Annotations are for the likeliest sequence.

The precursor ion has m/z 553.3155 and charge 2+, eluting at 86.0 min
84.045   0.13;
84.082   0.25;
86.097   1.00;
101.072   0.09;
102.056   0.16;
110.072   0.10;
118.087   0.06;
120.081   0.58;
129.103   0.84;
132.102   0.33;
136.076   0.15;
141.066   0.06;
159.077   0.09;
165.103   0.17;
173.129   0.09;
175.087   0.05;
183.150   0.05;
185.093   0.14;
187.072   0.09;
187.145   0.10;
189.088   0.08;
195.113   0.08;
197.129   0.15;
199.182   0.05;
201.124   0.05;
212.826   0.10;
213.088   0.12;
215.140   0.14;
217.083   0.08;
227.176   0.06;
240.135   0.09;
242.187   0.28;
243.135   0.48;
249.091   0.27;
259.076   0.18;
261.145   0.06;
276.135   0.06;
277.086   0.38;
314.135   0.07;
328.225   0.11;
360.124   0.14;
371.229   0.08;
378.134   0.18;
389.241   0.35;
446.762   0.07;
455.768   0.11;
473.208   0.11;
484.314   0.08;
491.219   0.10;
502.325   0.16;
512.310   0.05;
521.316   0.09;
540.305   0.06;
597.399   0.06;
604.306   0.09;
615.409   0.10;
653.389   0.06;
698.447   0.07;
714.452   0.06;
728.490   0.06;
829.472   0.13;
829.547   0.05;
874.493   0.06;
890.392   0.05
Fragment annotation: 132.102: y(1) +L, 261.145: y(2) +E, 389.241: y(3) +K, 502.325: y(4) +L, 615.409: y(5) +I, 728.490: y(6) +L, 829.547: y(7) +T, 277.086: b(2) +M(+15.99)E, 378.134: b(3) +T, 491.219: b(4) +L, 604.306: b(5) +I, 243.135: y(2)-H2O, 371.229: y(3)-H2O, 484.314: y(4)-H2O, 597.399: y(5)-H2O, 213.088: b(2)-CH4SO, 259.076: b(2)-H2O, 314.135: b(3)-CH4SO, 360.124: b(3)-H2O, 473.208: b(4)-H2O, 540.305: b(5)-CH4SO, 653.389: b(6)-CH4SO, 249.091: a(2), 521.316: prec-CH4SO(2+), 187.145: int TL-CO, 197.129: int TL-H2O, 199.182: int LI-CO, 215.140: int TL, 227.176: int LI, 242.187: int LK, 328.225: int TLI, 84.045: imm(E-H2O), 84.082: imm(K-NH3), 86.097: imm(L/I), 102.056: imm(E)
Interpretation: M(+15.99)ETLILKEL
Posterior probability: 99%
Modified residues: oxidation on M1; Chemical formula: C49H88N10O16S; Matched intensity: 62%; Bond coverage: 7 of 8; Source protein: G2/mitotic-specific cyclin-B2 (CCNB2, O95067); Residues: 249-257; Measured neutral mass: 1104.616 Da; Residues whose order the peaks leave open: M1-E2

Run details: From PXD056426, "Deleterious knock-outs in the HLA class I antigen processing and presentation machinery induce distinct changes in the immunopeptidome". Sample origin: Homo sapiens. Conditions of this sample: strain: HAP1; material: cultured cells; extract: HLA class I immunopeptides (W6/32 immunoprecipitation). Was there a digestion step? No, the peptides were measured without protease treatment. Run on Q Exactive HF, fragmented with HCD.